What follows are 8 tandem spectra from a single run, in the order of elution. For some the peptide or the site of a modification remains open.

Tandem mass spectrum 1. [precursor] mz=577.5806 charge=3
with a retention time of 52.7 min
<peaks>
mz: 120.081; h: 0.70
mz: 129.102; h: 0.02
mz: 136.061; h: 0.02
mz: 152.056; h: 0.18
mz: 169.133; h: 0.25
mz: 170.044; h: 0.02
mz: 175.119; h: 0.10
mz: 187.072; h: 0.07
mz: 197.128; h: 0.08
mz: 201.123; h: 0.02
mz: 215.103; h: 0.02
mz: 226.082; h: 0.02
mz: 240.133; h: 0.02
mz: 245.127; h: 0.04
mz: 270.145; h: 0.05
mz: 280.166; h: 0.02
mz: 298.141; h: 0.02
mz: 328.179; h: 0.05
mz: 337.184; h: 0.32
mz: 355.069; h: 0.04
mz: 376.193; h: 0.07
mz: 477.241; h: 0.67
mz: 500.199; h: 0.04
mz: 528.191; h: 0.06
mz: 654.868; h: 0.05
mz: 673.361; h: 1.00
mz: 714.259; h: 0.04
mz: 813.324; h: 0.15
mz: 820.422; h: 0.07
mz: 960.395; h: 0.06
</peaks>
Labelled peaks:
120.081 immonium F
169.133 internal-PV-CO
175.119 y1
187.072 internal-GE
197.128 internal-PV
201.123 internal-VT
215.103 b2
245.127 y2-NH3
328.179 y6-H2O(2+)
337.184 y6(2+)
376.193 y3
477.241 y4
673.361 y6
813.324 b8-H3PO4
820.422 y7
960.395 b9-H3PO4
Likeliest peptide: VDDDS[+79.9663]LGEFPVTNSR
Estimated confidence: 0.90
Mods: phosphorylation on S5 | Error: +0.2 ppm | Protein: Zinc finger protein ubi-d4 (DPF2, Q92785) | Measured neutral mass: 1729.720 Da | Order not shown by the fragments: V1-D2, D3-E8, P10-V11, N13-S14

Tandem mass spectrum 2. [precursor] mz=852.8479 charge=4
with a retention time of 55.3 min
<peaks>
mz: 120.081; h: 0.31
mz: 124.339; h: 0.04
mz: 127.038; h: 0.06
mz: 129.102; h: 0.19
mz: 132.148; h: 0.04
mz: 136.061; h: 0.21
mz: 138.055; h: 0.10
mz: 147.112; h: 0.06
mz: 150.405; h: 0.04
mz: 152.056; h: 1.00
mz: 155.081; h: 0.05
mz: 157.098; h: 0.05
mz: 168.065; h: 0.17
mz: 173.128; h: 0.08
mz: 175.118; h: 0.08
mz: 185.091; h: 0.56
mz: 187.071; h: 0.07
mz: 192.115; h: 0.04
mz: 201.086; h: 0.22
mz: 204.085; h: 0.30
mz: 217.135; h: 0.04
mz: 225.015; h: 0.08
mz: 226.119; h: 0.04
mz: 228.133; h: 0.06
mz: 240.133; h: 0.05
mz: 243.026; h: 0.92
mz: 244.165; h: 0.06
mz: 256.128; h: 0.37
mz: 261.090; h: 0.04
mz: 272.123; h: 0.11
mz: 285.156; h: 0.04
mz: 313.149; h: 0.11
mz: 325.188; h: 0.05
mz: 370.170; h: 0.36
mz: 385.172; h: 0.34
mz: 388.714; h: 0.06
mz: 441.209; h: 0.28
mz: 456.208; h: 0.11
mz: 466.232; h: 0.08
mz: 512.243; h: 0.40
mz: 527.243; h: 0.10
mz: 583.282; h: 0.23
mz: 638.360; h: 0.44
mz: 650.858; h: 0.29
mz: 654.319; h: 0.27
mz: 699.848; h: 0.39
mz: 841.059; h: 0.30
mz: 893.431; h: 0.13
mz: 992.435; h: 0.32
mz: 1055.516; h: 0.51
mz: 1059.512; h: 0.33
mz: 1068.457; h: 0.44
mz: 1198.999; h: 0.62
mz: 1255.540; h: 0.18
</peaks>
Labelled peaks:
129.102 y1-H2O
147.112 y1
157.098 a2
185.091 b2
228.133 a3
256.128 b3
272.123 internal-AAE
385.172 b4
456.208 b5
466.232 y4
527.243 b6
992.435 y9
1198.999 y22-H3PO4(2+)
1255.540 b12-H2O
Likeliest peptide: [+42.0106]-AAAEAANC[+57.0215]IMEVS[+79.9663]C[+57.0215]GQAESSEKPNAEDMTSK
Estimated confidence: 0.50
Not ruled out: [+42.0106]-AAAEAANC[+57.0215]IMEVSC[+57.0215]GQAES[+79.9663]SEKPNAEDMTSK (0.25); [+42.0106]-AAAEAANC[+57.0215]IMEVSC[+57.0215]GQAESS[+79.9663]EKPNAEDMTSK (0.15)
Measured neutral mass: 3407.362 Da

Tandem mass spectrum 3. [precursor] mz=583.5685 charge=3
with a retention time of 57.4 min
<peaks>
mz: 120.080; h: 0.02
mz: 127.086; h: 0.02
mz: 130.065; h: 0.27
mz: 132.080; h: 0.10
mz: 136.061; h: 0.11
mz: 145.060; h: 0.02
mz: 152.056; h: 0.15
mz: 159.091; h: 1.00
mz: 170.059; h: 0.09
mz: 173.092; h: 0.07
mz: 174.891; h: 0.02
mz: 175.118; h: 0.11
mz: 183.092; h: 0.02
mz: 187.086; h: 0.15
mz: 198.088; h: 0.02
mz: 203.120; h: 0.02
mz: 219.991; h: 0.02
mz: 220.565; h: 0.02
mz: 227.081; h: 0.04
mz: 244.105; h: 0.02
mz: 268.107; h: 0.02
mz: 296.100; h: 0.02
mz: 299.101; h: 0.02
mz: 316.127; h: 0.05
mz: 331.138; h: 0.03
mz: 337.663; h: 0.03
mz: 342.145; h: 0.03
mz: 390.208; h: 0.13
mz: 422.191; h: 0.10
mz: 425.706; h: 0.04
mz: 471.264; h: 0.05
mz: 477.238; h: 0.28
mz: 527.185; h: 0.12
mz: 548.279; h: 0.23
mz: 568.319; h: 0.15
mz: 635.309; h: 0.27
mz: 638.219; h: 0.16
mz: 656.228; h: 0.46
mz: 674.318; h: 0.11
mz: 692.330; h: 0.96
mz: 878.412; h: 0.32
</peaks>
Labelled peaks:
145.060 internal-GS
159.091 immonium W
175.118 y1
244.105 internal-WG
316.127 internal-WE
331.138 internal-WGS
337.663 y7-H2O(2+)
390.208 y3
477.238 y4
548.279 y5
635.309 y6
674.318 y7-H2O
692.330 y7
878.412 y8
Likeliest peptide: SSDS[+79.9663]WEVWGSASTNR
Estimated confidence: 0.50
Not ruled out: S[+79.9663]SDSWEVWGSASTNR (0.25); SS[+79.9663]DSWEVWGSASTNR (0.20)
Protein: ADP-ribosylation factor GTPase-activating protein 1 (ARFGAP1, Q8N6T3) | Measured neutral mass: 1747.684 Da

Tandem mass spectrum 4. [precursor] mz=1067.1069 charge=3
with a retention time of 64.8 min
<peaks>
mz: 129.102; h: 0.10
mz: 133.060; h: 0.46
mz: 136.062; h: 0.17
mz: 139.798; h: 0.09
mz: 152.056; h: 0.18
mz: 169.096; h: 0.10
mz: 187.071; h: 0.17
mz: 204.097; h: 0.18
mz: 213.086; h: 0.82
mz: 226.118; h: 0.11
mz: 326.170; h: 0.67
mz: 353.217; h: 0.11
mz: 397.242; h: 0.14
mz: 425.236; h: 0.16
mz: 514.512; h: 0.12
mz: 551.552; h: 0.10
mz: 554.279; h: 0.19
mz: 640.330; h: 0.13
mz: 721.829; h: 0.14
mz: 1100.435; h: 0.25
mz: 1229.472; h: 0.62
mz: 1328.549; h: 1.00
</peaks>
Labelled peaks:
133.060 y1
169.096 b2
187.071 y2-NH3
204.097 y2
213.086 internal-PD
326.170 internal-EVP
353.217 b4
425.236 internal-VPDL
554.279 internal-PDLVE
640.330 b7
1100.435 b11
1229.472 b12
1328.549 b13
Likeliest peptide: APLATGEDDDDEVPDLVENFDEAS[+79.9663]KNEAN
Estimated confidence: 0.90
Mods: phosphorylation on S24 | Error: -1.5 ppm | Protein: Transcription factor BTF3 (BTF3, P20290) | Measured neutral mass: 3198.299 Da | Order not shown by the fragments: A1-P2, L3-A4, T5-E7, P14-E27

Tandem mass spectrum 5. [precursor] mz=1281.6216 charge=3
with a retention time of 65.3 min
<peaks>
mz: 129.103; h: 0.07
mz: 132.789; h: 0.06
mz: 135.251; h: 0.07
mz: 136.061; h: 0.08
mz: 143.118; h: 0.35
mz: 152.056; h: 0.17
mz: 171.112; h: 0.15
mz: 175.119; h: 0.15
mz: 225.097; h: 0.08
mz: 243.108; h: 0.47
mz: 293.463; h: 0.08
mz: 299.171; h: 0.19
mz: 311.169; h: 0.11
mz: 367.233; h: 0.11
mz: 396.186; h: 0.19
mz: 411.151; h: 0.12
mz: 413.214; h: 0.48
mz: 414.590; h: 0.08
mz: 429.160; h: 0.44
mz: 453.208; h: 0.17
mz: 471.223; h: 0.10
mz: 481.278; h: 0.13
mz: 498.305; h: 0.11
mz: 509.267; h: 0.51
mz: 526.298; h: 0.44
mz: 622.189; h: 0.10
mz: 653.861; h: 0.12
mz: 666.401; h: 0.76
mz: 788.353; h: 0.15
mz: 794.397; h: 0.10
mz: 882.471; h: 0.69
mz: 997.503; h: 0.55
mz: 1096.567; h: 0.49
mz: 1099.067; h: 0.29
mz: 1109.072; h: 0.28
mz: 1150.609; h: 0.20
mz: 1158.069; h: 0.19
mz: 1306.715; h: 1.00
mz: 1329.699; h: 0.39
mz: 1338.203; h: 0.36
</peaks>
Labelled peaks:
143.118 a2
171.112 b2
175.119 y1
243.108 internal-QN
299.171 b3
396.186 b4-NH3
413.214 b4
429.160 internal-DPES
471.223 internal-QNID
498.305 a5
509.267 b5-NH3
526.298 b5
653.861 y11(2+)
666.401 y5
882.471 y7
997.503 y8
1096.567 y9
1306.715 y11
Likeliest peptide: GIQNIDPESDPYVTPGSVLGGTATS[+79.9663]PIVDTDHQLLR
Estimated confidence: 0.55
Not ruled out: GIQNIDPESDPYVT[+79.9663]PGSVLGGTATSPIVDTDHQLLR (0.10); GIQNIDPESDPYVTPGSVLGGTAT[+79.9663]SPIVDTDHQLLR (0.05); GIQNIDPESDPYVTPGSVLGGT[+79.9663]ATSPIVDTDHQLLR (0.05)
Measured neutral mass: 3841.843 Da

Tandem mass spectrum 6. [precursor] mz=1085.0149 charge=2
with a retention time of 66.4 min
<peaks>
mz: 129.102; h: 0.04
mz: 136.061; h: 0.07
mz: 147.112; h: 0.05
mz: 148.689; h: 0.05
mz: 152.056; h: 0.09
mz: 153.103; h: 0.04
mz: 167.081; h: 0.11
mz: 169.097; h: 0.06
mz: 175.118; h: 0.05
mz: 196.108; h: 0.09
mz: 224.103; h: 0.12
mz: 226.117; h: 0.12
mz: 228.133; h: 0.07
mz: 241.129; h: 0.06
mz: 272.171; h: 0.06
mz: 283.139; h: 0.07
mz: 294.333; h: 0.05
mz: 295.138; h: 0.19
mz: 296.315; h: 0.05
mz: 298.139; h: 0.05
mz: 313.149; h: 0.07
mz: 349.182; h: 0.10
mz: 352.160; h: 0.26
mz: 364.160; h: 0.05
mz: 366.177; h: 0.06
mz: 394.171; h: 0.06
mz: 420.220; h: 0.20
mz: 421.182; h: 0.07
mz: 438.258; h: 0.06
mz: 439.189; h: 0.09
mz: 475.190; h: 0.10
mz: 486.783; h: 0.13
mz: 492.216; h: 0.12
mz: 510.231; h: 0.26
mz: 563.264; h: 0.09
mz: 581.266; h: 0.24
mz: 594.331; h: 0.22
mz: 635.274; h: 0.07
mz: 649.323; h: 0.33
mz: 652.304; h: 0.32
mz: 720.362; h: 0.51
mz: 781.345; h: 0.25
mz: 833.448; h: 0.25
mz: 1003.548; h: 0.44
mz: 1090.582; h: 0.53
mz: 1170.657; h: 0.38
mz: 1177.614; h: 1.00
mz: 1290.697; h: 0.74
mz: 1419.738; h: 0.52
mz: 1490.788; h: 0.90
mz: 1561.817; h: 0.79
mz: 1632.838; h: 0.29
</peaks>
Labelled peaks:
175.118 y1
224.103 b3-H3PO4
226.117 internal-PQ
295.138 internal-PQS-H2O
313.149 internal-PQS
349.182 y3
352.160 b4-H3PO4
420.220 y4
439.189 b5-H3PO4
510.231 b6-H3PO4
581.266 b7-H3PO4
649.323 y7
652.304 b8-H3PO4
720.362 y8
781.345 b9-H3PO4
833.448 y9
1003.548 y11
1090.582 y12
1177.614 y13
1290.697 y14
1419.738 y15
1490.788 y16
1561.817 y17
1632.838 y18
Likeliest peptide: GS[+79.9663]PQSAAAELSSGLLASAAASSR
Estimated confidence: 0.98
Mods: phosphorylation on S2 | Error: +1.9 ppm | Protein: Forkhead box protein C1 (FOXC1, Q12948) | Measured neutral mass: 2168.015 Da | Order not shown by the fragments: G1-S5, G13-L14, S17-A19

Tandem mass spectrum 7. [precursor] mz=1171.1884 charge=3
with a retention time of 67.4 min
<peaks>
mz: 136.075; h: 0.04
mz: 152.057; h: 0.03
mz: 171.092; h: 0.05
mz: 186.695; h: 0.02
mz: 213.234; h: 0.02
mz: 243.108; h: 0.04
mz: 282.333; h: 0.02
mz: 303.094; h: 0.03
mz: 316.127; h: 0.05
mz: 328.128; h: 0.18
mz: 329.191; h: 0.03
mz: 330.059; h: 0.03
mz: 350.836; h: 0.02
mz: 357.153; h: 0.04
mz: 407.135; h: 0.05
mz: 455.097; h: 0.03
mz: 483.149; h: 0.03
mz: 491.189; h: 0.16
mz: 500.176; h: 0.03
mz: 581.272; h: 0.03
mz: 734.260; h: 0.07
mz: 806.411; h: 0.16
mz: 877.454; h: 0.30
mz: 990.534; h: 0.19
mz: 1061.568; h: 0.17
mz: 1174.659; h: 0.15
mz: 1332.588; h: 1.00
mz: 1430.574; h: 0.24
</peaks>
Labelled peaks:
136.075 immonium Y
243.108 internal-AGN
357.153 internal-NQN
806.411 y7
877.454 y8
990.534 y9
1061.568 y10
1174.659 y11
1430.574 b27-NH3(2+)
Likeliest peptide: YRTS[+79.9663]GS[+79.9663]DEEQEGAGAINQNVALAIAGNNFNLK
Estimated confidence: 0.20
Not ruled out: YRT[+79.9663]SGS[+79.9663]DEEQEGAGAINQNVALAIAGNNFNLK (0.10); YRT[+79.9663]S[+79.9663]GSDEEQEGAGAINQNVALAIAGNNFNLK (0.10); Y[+79.9663]RTSGS[+79.9663]DEEQEGAGAINQNVALAIAGNNFNLK (0.10)
Measured neutral mass: 3510.543 Da

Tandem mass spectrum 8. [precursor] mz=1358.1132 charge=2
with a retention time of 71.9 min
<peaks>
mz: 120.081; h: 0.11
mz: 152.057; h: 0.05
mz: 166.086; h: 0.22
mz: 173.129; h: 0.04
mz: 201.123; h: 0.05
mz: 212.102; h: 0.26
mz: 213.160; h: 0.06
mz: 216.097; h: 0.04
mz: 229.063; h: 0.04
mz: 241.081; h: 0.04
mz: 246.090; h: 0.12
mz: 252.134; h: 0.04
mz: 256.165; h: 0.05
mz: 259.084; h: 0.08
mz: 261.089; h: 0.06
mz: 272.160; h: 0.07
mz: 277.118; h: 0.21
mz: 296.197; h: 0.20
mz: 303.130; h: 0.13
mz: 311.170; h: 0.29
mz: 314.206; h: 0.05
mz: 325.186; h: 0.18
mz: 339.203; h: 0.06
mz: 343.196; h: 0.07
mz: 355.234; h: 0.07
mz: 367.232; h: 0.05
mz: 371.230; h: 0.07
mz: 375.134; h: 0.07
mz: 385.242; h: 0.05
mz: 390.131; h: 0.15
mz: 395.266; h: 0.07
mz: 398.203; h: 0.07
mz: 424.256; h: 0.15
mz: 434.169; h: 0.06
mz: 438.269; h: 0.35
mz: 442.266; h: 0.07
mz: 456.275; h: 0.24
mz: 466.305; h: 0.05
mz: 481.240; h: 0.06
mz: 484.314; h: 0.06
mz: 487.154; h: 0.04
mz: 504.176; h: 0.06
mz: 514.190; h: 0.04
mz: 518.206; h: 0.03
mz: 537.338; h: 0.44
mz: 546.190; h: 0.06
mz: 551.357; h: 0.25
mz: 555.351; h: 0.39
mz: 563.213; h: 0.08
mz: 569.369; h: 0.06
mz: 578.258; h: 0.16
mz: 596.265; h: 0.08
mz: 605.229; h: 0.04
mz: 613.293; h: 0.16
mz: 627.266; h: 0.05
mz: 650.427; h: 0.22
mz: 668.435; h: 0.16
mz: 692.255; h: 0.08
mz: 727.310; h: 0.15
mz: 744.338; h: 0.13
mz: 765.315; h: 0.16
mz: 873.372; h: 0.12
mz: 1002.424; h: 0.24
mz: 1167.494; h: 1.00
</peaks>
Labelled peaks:
120.081 immonium F
166.086 y1
213.160 b2
256.165 internal-AAI
272.160 internal-TVA
277.118 y2-H2O
296.197 b3-H2O
303.130 internal-STN
311.170 internal-PNV
314.206 b3
343.196 internal-TVAA
355.234 internal-VAAI
371.230 internal-VTVA
375.134 internal-NME
390.131 internal-MEE
395.266 b4-H2O
398.203 internal-PNVS
434.169 internal-STNM
466.305 b5-H2O
484.314 b5
504.176 internal-NMEE
537.338 b6-H2O
555.351 b6
613.293 internal-PNVSTN
650.427 b7-H2O
668.435 b7
1167.494 y10
Likeliest peptide: IVTVAAISQDSNPAT[+79.9663]PNVSTNMEEF
Estimated confidence: 0.60
Not ruled out: IVTVAAISQDS[+79.9663]NPATPNVSTNMEEF (0.25)
Protein: Transcription factor Sp4 (SP4, Q02446) | Measured neutral mass: 2714.212 Da

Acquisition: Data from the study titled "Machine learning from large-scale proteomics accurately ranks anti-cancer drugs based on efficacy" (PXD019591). Biological source: Homo sapiens. The sample: material: cancer cell line. Enzyme used for proteolysis: trypsin. Tandem mass spectra were obtained on Q Exactive Plus.